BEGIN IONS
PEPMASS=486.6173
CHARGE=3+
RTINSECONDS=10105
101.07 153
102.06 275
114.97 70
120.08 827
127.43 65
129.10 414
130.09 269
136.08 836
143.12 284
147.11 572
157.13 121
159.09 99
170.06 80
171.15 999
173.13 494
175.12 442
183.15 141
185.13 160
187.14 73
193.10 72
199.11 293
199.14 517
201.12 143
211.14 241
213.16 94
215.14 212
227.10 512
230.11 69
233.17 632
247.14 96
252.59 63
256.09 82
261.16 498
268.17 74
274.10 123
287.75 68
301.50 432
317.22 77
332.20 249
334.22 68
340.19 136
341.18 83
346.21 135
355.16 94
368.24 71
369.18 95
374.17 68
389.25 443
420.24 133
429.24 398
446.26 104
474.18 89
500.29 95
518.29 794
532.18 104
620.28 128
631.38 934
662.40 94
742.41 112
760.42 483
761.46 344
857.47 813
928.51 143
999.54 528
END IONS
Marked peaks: 175.12 (y1 +R); 389.25 (y3 +TL); 518.29 (y4 +E); 631.38 (y5 +L); 760.42 (y6 +E); 857.47 (y7 +P); 429.24 (y7^2); 928.51 (y8 +A); 999.54 (y9 +A); 500.29 (y9^2); 199.14 (b2 +VV); 346.21 (b3 +F); 742.41 (y6-18); 420.24 (y7-18^2); 171.15 (a2); 157.13 (IA-28 internal); 185.13 (IA internal); 187.14 (TL-28 internal); 199.11 (PE-28 internal); 215.14 (TL internal); 227.10 (PE internal); 233.17 (FI-28 internal); 247.14 (VF internal); 261.16 (FI internal); 332.20 (FIA internal); 340.19 (PEL internal); 369.18 (AAPE internal); 102.06 (Imm-E); 120.08 (Imm-F)
First choice: VVFIAAPELETLR (0.99)
Theoretical neutral mass: 1456.8290 Da
Precursor mass error: +0.8 ppm
Share of listed intensity explained: 64%
Bond coverage: 10 of 12
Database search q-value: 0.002
Neutral mass: 1456.830 Da
Specificity: one end was not made by the enzyme
Residues the ladder does not order: T11-L12

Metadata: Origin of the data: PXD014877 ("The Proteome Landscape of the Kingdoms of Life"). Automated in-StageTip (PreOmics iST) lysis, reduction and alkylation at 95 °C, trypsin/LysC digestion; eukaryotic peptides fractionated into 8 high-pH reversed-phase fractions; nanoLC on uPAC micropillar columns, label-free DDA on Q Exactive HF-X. Experimental condition: organism: Gallus gallus; fraction: high-pH fraction 7. Peptides were generated by digestion with trypsin. Ion dissociation was performed by HCD.